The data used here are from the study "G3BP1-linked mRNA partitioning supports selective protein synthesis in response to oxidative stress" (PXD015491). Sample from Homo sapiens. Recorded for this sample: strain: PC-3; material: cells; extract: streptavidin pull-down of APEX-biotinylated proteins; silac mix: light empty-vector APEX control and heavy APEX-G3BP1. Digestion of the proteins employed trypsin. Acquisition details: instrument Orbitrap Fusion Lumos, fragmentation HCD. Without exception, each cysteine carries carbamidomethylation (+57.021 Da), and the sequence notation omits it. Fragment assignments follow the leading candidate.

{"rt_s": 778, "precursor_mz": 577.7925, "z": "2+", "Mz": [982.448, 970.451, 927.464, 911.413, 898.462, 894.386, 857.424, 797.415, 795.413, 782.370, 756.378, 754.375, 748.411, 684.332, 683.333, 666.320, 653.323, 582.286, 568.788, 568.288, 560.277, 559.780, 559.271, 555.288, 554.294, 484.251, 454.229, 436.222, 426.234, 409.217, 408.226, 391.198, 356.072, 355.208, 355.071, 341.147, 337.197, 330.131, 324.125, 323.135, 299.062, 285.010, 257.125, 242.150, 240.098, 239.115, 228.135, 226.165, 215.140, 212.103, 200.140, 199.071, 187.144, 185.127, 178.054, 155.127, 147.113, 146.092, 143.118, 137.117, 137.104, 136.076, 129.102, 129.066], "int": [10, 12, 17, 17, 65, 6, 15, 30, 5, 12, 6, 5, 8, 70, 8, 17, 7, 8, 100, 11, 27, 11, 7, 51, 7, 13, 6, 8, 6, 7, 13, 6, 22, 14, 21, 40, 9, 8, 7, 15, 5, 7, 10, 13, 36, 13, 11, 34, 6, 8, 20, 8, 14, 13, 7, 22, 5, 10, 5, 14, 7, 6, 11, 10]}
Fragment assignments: 155.13 = y1 | 226.17 = y2 | 355.21 = y3 | 484.25 = y4 | 555.29 = y5 | 684.33 = y6 | 797.42 = y7 | 898.46 = y8 | 257.13 = b2 | 137.12 = y1-H2O | 337.20 = y3-H2O | 666.32 = y6-H2O | 239.12 = b2-H2O | 240.10 = b2-NH3 | 341.15 = b3-NH3 | 454.23 = b4-NH3 | 582.29 = b5-H2O | 653.32 = b6-H2O | 782.37 = b7-H2O | 911.41 = b8-H2O | 982.45 = b9-H2O | 568.79 = prec-H2O++ | 187.14 = int TL-CO | 215.14 = int TL | 330.13 = int EAE
Potential peptides:
- QQTLEAEEAK(+8) - 0.99
Modified residues: a heavy SILAC label on K10 | Elemental formula: C41[13C]6H79N11[15N]2O20 | Error: -0.2 ppm | Explained intensity: 61% | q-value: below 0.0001 | Taxon: Homo sapiens | Observed mass: 1153.570 Da